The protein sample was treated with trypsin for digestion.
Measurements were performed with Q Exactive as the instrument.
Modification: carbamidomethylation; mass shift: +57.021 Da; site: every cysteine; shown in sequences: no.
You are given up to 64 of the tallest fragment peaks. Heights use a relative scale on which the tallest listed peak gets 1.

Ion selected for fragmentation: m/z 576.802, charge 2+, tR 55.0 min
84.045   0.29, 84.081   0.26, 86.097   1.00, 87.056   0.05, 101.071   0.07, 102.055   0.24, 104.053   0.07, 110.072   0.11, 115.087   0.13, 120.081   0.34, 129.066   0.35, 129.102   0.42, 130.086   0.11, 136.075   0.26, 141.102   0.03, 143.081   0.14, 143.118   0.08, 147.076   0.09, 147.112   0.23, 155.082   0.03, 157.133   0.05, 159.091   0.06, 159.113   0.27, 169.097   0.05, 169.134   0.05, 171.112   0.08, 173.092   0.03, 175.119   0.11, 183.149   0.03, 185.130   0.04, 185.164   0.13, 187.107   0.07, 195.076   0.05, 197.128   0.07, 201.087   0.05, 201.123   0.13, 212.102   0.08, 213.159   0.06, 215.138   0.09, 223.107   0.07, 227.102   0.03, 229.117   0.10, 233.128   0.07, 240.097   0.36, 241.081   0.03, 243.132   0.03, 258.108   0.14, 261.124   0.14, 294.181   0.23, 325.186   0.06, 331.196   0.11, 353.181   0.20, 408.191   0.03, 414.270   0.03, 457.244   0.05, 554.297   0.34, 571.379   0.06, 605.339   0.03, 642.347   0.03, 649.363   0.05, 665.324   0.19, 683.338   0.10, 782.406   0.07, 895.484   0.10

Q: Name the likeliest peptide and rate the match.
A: EQLVEPYFK (very strong)

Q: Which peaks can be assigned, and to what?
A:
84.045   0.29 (imm E-H2O), 84.081   0.26 (imm K-NH3), 86.097   1.00 (imm L/I), 87.056   0.05 (?), 101.071   0.07 (imm Q), 102.055   0.24 (a1), 104.053   0.07 (?), 110.072   0.11 (?), 115.087   0.13 (?), 120.081   0.34 (imm F), 129.066   0.35 (?), 129.102   0.42 (y1-H2O), 130.086   0.11 (y1-NH3), 136.075   0.26 (imm Y), 141.102   0.03 (?), 143.081   0.14 (?), 143.118   0.08 (?), 147.076   0.09 (?), 147.112   0.23 (y1), 155.082   0.03 (?), 157.133   0.05 (?), 159.091   0.06 (?), 159.113   0.27 (?), 169.097   0.05 (?), 169.134   0.05 (?), 171.112   0.08 (?), 173.092   0.03 (?), 175.119   0.11 (?), 183.149   0.03 (?), 185.130   0.04 (?), 185.164   0.13 (internal-LV-CO), 187.107   0.07 (?), 195.076   0.05 (?), 197.128   0.07 (?), 201.087   0.05 (?), 201.123   0.13 (internal-VE-CO), 212.102   0.08 (?), 213.159   0.06 (internal-LV), 215.138   0.09 (?), 223.107   0.07 (?), 227.102   0.03 (internal-EP), 229.117   0.10 (internal-VE), 233.128   0.07 (internal-PY-CO), 240.097   0.36 (b2-H2O), 241.081   0.03 (b2-NH3), 243.132   0.03 (?), 258.108   0.14 (b2), 261.124   0.14 (internal-PY), 294.181   0.23 (y2), 325.186   0.06 (?), 331.196   0.11 (?), 353.181   0.20 (b3-H2O), 408.191   0.03 (internal-PYF), 414.270   0.03 (?), 457.244   0.05 (y3), 554.297   0.34 (y4), 571.379   0.06 (?), 605.339   0.03 (?), 642.347   0.03 (?), 649.363   0.05 (?), 665.324   0.19 (y5-H2O), 683.338   0.10 (y5), 782.406   0.07 (y6), 895.484   0.10 (y7)

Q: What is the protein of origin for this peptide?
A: Vesicle-fusing ATPase (PANT1444_LOCUS8166, A0A7S0EJ99), residues 220 to 228.

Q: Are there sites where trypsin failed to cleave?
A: Count: 0.